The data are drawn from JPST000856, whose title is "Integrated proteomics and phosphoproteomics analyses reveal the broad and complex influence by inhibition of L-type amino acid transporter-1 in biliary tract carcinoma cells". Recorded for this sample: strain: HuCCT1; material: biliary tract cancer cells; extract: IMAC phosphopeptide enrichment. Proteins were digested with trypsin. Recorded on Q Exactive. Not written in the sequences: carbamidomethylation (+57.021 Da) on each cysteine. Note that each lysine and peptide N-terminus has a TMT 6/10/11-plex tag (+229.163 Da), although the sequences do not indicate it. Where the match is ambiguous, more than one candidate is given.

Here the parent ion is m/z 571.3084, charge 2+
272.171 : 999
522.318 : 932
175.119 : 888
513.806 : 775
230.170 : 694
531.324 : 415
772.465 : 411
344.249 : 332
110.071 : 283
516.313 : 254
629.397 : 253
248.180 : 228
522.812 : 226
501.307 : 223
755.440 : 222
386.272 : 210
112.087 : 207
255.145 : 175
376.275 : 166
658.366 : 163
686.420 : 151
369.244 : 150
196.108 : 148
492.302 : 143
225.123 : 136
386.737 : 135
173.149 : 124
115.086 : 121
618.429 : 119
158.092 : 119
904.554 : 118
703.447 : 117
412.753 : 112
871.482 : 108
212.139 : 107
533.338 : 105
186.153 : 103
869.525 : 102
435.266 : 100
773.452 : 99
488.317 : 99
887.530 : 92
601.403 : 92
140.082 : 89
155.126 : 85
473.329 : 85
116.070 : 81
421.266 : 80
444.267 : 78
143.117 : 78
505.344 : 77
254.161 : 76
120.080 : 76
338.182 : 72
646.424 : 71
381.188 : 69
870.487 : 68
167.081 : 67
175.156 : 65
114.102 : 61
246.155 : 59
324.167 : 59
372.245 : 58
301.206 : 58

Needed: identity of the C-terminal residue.
R (arginine).

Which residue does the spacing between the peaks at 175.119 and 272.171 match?
gap=97.052; residue=proline (P); residue mass=97.053

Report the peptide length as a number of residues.
7 residues in total.

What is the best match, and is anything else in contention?
RFIGS(+79.97)PR
Probability: 99%

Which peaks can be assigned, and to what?
112.087 -> immonium R-NH3 | 120.080 -> immonium F | 158.092 -> y1-NH3 | 175.119 -> y1 | 230.170 -> tag ion | 254.161 -> y2-H2O | 255.145 -> y2-NH3 | 272.171 -> y2 | 386.272 -> b1 | 386.737 -> b5-H3PO4++ | 435.266 -> b6-H3PO4++ | 505.344 -> a2 | 516.313 -> b2-NH3 | 522.318 -> p-H3PO4++ | 533.338 -> b2 | 618.429 -> a3 | 629.397 -> b3-NH3 | 646.424 -> b3 | 658.366 -> y6-H3PO4 | 686.420 -> b4-NH3 | 703.447 -> b4 | 772.465 -> b5-H3PO4 | 869.525 -> b6-H3PO4

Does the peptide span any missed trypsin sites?
The enzyme failed to cut after R1, giving a count of 1.

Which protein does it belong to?
Ribosomal protein S6 kinase beta-1 (RPS6KB1, P23443), residues 437 to 443.